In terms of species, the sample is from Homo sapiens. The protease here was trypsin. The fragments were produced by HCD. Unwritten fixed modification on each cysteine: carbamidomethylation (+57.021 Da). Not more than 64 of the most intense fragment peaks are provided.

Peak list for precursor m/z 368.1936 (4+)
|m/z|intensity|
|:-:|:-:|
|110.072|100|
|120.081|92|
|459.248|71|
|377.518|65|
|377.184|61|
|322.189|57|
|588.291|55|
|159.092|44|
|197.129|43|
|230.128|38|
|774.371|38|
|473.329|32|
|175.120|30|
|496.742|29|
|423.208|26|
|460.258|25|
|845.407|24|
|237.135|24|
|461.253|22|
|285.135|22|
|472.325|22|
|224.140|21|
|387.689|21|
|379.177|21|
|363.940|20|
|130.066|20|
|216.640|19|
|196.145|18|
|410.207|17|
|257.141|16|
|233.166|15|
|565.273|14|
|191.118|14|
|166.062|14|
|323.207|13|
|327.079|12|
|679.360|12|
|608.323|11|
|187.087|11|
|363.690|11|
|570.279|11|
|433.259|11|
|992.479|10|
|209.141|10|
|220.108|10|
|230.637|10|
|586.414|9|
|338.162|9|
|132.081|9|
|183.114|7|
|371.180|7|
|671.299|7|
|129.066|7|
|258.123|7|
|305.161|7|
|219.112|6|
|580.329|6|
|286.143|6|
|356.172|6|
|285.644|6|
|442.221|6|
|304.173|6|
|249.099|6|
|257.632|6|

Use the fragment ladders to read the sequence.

The precursor at m/z 368.1936 with charge 4+ has a neutral mass of 1468.745 Da.

y series (read from the C-terminus; start 19.018, water plus a proton):
y1 175.120: +156.102 = R
y2 322.189: +147.069 = F
y3 459.248: +137.059 = H
y4 588.291: +129.043 = E
y5 774.371: +186.080 = W
y6 845.407: +71.036 = A
y7 992.479: +147.072 = F
Going from the last y ion to the whole peptide (MH+): 477.27 = an unresolved gap

Reading, N- to C-terminus: [gap 477.27]FAWEHFR (unresolved stretches are given as masses).

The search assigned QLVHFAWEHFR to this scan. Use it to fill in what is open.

Gap 477.27 -> QLVH (477.270)
Its calculated mass is 1468.736 Da, and the precursor gives 1468.745.

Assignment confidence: firm, 99%
Matched peaks:
175.120 → y1+
322.189 → y2+
459.248 → y3+
230.128 → y3++
588.291 → y4+
774.371 → y5+
387.689 → y5++
845.407 → y6+
423.208 → y6++
992.479 → y7+
496.742 → y7++
565.273 → y8++
377.184 → y8+++
410.207 → y9+++
305.161 → y2-NH3+
442.221 → y3-NH3+
570.279 → y4-H2O+
285.644 → y4-H2O++
379.177 → y5-NH3++
224.140 → b2-H2O+
323.207 → b3-H2O+
461.253 → b4-NH3+
230.637 → b4-H2O++
608.323 → b5-NH3+
304.173 → b5-H2O++
679.360 → b6-NH3+
363.690 → precursor-H2O++++
363.940 → precursor-NH3++++
191.118 → int. FA-CO
209.141 → int. VH-CO
219.112 → int. FA
237.135 → int. VH
257.141 → int. HF-CO
258.123 → int. AW
285.135 → int. HF
356.172 → int. HFA
110.072 → immonium H
120.081 → immonium F
159.092 → immonium W
377.518 → y8+++ isotope